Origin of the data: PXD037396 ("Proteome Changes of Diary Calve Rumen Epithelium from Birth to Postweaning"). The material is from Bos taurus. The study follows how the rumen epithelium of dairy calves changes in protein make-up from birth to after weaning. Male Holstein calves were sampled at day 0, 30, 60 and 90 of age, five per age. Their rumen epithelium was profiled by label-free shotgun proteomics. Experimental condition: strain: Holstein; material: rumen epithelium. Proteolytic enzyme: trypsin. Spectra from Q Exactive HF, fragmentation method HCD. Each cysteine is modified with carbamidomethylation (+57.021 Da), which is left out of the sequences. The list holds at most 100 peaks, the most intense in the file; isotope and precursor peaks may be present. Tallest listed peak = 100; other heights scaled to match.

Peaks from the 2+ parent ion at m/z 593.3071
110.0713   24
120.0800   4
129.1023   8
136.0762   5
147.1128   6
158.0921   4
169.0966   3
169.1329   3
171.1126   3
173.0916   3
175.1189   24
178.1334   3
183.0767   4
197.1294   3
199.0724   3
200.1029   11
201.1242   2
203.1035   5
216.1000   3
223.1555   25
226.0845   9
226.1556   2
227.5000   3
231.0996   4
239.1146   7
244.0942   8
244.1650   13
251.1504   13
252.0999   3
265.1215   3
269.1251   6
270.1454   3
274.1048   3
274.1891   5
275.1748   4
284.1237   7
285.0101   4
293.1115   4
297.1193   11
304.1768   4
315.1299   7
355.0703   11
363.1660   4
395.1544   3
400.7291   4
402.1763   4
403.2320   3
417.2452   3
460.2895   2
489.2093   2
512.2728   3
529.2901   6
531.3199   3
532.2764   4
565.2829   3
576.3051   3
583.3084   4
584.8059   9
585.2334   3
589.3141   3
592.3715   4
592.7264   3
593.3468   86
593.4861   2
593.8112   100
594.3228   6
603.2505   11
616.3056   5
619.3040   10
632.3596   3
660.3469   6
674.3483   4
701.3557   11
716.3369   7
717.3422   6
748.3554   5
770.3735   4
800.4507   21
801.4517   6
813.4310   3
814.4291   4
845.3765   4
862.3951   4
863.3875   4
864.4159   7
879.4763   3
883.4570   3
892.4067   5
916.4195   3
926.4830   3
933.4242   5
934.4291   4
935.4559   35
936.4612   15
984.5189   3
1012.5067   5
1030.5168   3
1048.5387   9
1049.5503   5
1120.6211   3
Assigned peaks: 129.1023 is y1-H2O, 147.1128 is y1, 201.1242 is y2-NH3, 216.1000 is a2, 226.0845 is b2-H2O, 244.0942 is b2, 297.1193 is b3-H2O, 315.1299 is b3, 400.7291 is y8 2+, 632.3596 is y6, 800.4507 is y8, 801.4517 is y8 isotope
Candidates, best first:
- ENAAPATLEAAK	0.99
Chemical formula: C50H84N14O19 | Calculated mass: 1184.6037 Da | Explained intensity: 11% | Bond coverage: 5 of 11 | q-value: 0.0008 | Species: Bos taurus | Measured neutral mass: 1184.600 Da | Order not shown by the fragments: E1-N2, P5-A6, T7-A11